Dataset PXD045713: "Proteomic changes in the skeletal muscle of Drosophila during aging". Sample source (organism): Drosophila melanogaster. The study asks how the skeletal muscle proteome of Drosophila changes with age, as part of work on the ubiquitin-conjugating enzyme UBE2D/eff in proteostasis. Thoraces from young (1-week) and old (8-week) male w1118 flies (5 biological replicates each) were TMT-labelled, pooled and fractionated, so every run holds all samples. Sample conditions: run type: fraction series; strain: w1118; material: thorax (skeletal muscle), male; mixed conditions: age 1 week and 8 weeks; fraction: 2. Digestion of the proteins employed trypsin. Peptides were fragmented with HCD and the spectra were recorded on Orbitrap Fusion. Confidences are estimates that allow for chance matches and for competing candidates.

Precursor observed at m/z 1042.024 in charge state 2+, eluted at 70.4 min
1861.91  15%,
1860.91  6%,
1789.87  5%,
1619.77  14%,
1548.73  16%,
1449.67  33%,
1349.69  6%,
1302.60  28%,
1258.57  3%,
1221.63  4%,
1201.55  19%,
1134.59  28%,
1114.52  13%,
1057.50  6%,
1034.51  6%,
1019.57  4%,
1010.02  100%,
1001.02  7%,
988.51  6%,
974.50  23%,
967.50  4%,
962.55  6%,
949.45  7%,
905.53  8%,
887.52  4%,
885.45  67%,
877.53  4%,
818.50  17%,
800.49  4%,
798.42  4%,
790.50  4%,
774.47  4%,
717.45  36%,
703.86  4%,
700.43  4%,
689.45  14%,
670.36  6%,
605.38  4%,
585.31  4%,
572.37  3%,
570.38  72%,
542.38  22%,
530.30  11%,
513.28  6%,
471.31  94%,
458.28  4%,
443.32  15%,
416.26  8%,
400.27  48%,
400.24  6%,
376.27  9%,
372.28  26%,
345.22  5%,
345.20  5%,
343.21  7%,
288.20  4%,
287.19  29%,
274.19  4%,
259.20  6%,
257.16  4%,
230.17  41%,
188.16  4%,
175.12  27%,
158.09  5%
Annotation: 1010.02 [parent-CH4SO++]; 471.31 [b(3)]; 570.38 [b(4)]; 885.45 [y(9)-CH4SO]; 400.27 [b(2)]; 230.17 [tag ion]; 717.45 [b(5)]; 1449.67 [y(15)-CH4SO]; 287.19 [b(1)]; 1134.59 [b(10)]; 1302.60 [y(14)-CH4SO]; 175.12 [y(1)]; 372.28 [a(2)]; 542.38 [a(4)]; 1201.55 [y(13)-CH4SO]; 818.50 [b(6)]; 1548.73 [y(16)-CH4SO]; 443.32 [a(3)]; 1619.77 [y(17)-CH4SO]; 689.45 [a(5)]; 1114.52 [y(12)-CH4SO]; 530.30 [y(5)]; 905.53 [b(7)]; 416.26 [y(4)]; 949.45 [y(9)]; 513.28 [y(5)-NH3]; 259.20 [a(1)]; 670.36 [y(7)-CH4SO]; 1057.50 [y(11)-CH4SO]; 962.55 [b(8)]; 1349.69 [b(12)]; 345.22 [y(3)]; 158.09 [y(1)-NH3]; 257.16 [y(2)-NH3]; 887.52 [b(7)-H2O]; 274.19 [y(2)]; 1019.57 [b(9)]; 800.49 [b(6)-H2O]; 877.53 [a(7)]; 790.50 [a(6)]; 1221.63 [b(11)]; 798.42 [y(8)-CH4SO]
Leading candidate: (tmt)-GLAVFTSGGDSQGM(ox)NAAVR
Confidence in the match: 0.99
Other contenders: n/a
Mods: a TMT 6/10/11-plex tag on the N-terminus and oxidation on M14
Chemical formula: C84[13C]4H144N25[15N]O30S
Calculated monoisotopic mass: 2082.0367 Da
Matched intensity: 86%
Bonds covered: 17 of 18
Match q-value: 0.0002
Measured neutral mass: 2082.033 Da